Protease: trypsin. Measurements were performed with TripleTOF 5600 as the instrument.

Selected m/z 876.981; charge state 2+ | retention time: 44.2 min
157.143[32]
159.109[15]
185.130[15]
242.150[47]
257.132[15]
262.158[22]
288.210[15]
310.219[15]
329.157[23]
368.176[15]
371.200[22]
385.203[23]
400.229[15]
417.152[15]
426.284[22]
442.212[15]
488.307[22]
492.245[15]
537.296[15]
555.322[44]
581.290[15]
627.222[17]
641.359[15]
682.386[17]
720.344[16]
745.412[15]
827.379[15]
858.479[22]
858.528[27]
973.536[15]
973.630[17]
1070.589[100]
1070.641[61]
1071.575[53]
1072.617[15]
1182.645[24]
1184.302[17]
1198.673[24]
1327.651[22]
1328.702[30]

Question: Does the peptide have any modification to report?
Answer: Negative.

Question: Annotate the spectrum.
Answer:
* 288.210 = y2
* 488.307 = y4
* 745.412 = y7
* 858.528 = y8
* 973.536 = y9
* 1070.589 = y10
* 1198.673 = y11
* 1327.651 = y12
* 185.130 = b2
* 426.284 = b4
* 555.322 = b5
* 400.229 = y3-NH3
* 641.359 = y6-NH3
* 537.296 = b5-H2O
* 242.150 = internal GIA
* 371.200 = internal LQE
* 1071.575 = y10 isotope

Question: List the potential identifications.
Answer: AILQEQPDISGIAELR, 99%

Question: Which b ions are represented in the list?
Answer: b2, b4 and b5.

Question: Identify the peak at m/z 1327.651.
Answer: m/z 1327.651 is assigned as y12, that is, the last 12 residues (EQPDISGIAELR), charge 1+.

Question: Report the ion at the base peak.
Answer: Peak at m/z 1070.589, assigned y10: the last 10 residues (PDISGIAELR), charge 1+.